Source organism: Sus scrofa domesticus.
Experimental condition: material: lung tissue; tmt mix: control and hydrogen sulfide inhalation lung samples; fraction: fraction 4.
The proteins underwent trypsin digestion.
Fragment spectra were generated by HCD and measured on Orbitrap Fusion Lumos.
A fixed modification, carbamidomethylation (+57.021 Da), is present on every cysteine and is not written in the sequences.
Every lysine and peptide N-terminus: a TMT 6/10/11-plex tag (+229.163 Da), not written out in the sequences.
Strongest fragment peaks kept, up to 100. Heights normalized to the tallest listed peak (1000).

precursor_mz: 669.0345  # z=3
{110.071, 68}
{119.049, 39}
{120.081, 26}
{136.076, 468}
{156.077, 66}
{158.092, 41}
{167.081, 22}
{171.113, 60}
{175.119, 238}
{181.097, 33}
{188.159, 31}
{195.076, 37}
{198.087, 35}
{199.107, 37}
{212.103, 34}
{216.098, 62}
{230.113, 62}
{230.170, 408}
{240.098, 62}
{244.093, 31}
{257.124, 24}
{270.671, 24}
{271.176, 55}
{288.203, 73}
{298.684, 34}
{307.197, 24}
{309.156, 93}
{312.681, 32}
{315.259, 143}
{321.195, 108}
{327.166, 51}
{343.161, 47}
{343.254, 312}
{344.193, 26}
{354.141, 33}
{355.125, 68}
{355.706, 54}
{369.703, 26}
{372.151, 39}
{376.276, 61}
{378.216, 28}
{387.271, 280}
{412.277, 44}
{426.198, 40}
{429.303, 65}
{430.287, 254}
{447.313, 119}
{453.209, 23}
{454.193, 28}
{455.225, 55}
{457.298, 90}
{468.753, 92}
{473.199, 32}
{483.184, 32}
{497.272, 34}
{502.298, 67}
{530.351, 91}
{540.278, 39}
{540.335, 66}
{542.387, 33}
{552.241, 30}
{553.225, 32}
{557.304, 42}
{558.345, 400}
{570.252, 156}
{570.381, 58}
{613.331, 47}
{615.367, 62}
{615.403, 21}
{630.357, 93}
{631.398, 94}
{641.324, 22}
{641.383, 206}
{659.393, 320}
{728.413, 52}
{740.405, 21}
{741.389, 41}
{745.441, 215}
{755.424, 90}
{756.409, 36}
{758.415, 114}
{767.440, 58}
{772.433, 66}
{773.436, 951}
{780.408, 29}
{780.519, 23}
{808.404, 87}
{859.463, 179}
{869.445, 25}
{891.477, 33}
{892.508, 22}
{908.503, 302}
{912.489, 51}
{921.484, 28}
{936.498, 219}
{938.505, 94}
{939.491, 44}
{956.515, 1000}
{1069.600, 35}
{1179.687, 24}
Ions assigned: 175.119 y1 +R, 288.203 y2 +L, 387.271 y3 +V, 502.298 y4 +D, 630.357 y5 +Q, 758.415 y6 +Q, 859.463 y7 +T, 956.515 y8 +P, 1069.600 y9 +I, 343.254 b1 +I, 430.287 b2 +S, 558.345 b3 +Q, 659.393 b4 +T, 773.436 b5 +N, 936.498 b6 +Y, 158.092 y1-17, 271.176 y2-17, 613.331 y5-17, 740.405 y6-18, 741.389 y6-17, 938.505 y8-18, 939.491 y8-17, 412.277 b2-18, 540.335 b3-18, 641.383 b4-18, 755.424 b5-18, 756.409 b5-17, 315.259 a1, 530.351 a3, 631.398 a4, 745.441 a5, 908.503 a6, 171.113 int PT-28, 181.097 int PT-18, 198.087 int SQ-18, 199.107 int PT, 212.103 int QT-18, 216.098 int SQ, 230.113 int QT, 244.093 int QD, 257.124 int QQ, 309.156 int PTQ-18, 327.166 int PTQ, 343.161 int QDV, 372.151 int QQD, 455.225 int PTQQ, 473.199 int TQQD, 570.252 int PTQQD, 136.076 Y immonium, 230.170 whole tag
Ranking:
#1 ISQTNYIPTQQDVLR [99%]
Mods: only the fixed ones
Chemical formula: C85[13C]4H146N23[15N]O28
Mass error: -1.3 ppm
Matched intensity: 78%
Backbone bonds with an ion: 14 of 14
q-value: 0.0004
Observed mass: 2004.082 Da
Order taken from the database: none